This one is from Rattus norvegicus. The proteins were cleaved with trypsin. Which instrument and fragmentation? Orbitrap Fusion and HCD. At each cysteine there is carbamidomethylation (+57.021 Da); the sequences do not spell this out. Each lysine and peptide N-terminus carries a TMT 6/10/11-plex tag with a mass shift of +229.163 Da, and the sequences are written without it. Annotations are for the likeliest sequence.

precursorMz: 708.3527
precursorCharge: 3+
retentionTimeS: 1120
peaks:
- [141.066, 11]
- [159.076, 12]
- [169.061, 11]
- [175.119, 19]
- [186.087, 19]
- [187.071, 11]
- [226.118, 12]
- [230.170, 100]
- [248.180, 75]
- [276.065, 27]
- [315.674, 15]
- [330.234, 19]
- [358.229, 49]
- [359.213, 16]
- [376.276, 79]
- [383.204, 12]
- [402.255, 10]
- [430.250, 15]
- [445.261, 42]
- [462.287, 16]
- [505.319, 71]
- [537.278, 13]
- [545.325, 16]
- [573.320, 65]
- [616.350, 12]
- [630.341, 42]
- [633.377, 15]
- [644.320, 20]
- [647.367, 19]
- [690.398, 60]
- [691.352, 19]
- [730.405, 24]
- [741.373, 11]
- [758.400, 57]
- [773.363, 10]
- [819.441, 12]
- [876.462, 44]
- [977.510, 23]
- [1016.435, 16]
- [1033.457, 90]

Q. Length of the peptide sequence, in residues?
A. Residue count: 15.

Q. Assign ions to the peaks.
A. y1 (376.276); y2 (505.319); y3 (633.377); y4 (690.398); y5 (819.441); y6 (876.462); y7 (977.510); b1 (358.229); b2 (445.261); b3 (573.320); b4 (630.341); b5 (758.400); b7 (1033.457); y3-NH3 (616.350); b5-NH3 (741.373); b7-NH3 (1016.435); a1 (330.234); a3 (545.325); a5 (730.405); internal TG-H2O (141.066); internal TG (159.076); internal GE-H2O (169.061); internal QG (186.087); internal GE (187.071); internal CD (276.065); tag ion (230.170)

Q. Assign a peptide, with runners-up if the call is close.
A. QSQGQCDLTGEGQEK, high, 99%

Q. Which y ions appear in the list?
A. y1, y2, y3, y4, y5, y6 and y7.

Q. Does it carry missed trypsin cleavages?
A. No.

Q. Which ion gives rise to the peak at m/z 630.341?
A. Assignment for m/z 630.341: b4, i.e. the first 4 residues (QSQG), charge 1+.